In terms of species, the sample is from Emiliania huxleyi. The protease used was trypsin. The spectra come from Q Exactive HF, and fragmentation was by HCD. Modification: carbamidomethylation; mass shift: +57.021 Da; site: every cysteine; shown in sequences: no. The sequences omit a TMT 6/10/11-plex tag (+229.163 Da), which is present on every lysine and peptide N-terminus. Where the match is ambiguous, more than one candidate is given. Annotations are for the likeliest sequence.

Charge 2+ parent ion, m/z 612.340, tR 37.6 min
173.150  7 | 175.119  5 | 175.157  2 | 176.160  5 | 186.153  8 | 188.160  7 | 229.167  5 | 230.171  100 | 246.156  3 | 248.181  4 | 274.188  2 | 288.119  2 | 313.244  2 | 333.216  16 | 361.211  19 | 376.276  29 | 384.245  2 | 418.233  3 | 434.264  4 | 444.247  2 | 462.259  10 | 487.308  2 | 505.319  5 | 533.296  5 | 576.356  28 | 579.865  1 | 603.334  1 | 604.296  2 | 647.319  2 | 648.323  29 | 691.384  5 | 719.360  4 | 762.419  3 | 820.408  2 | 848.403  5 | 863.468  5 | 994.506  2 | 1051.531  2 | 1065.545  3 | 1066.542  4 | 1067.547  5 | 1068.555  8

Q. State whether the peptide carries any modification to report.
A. No modification to report.

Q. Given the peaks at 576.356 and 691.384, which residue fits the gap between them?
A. Here the gap is 115.028, a match for aspartate (D) with its residue mass of 115.027.

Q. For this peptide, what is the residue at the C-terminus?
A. K, that is, lysine.

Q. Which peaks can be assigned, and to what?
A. 376.276 y1 | 505.319 y2 | 576.356 y3 | 691.384 y4 | 762.419 y5 | 863.468 y6 | 361.211 b1 | 462.259 b2 | 533.296 b3 | 648.323 b4 | 719.360 b5 | 848.403 b6 | 487.308 y2-H2O | 444.247 b2-H2O | 333.216 a1 | 434.264 a2 | 820.408 a6 | 603.334 p-H2O²⁺ | 288.119 int. TAD | 230.171 cleaved tag

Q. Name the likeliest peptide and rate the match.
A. MTADAEK
Match probability: 0.99

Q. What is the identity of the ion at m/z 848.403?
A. At m/z 848.403 the ion is b6, which denotes the first 6 residues (MTADAE), charge 1+.

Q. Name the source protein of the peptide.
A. Heat shock protein 70 (EMIHUDRAFT_441734, R1DD63), residues 524 to 530 (other genes whose proteins hold it: 3).